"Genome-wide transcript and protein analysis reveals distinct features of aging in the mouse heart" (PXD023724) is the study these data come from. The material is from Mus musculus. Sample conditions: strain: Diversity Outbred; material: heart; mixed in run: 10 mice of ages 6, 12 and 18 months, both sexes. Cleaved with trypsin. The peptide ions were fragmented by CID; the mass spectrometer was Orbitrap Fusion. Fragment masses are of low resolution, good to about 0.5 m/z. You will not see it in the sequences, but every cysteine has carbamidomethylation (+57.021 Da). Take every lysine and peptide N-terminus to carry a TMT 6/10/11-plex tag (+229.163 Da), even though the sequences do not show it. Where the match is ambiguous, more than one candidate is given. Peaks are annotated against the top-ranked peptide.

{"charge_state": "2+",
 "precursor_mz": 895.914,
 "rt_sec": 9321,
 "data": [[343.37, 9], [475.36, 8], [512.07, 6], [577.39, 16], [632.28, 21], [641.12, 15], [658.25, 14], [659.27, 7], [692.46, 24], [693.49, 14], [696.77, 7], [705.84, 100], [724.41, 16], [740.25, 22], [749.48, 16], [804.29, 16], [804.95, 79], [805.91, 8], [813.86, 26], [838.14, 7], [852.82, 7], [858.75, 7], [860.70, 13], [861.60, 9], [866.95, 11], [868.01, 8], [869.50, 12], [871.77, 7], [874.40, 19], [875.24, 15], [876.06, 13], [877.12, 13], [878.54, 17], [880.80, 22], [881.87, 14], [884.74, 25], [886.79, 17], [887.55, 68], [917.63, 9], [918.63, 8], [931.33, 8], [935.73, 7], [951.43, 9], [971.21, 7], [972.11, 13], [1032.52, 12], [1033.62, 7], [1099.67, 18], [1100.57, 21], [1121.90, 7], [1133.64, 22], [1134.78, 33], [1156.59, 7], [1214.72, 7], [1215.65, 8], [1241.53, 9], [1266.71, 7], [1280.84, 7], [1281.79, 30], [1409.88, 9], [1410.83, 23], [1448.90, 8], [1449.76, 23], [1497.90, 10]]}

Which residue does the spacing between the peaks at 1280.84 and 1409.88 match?
The residue mass of glutamate (E) is 129.04, which matches the gap of 129.04.

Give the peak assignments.
* 658.25 = y5
* 874.40 = y7 +DT
* 1099.67 = y9 +PQ
* 1214.72 = y10 +D
* 343.37 = b1 +I
* 577.39 = b3 +SF
* 692.46 = b4 +D
* 917.63 = b6 +PQ
* 1032.52 = b7 +D
* 1133.64 = b8 +T
* 1280.84 = b9 +F
* 1409.88 = b10 +E
* 886.79 = prec-H2O^2
* 659.27 = y5 M+1
* 693.49 = b4 M+1
* 1033.62 = b7 M+1

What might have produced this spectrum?
#1 ISFDPQDTFESEF | 99%

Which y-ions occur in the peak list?
y5, y7, y9 and y10.

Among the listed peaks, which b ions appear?
b1, b3, b4, b6, b7, b8, b9 and b10.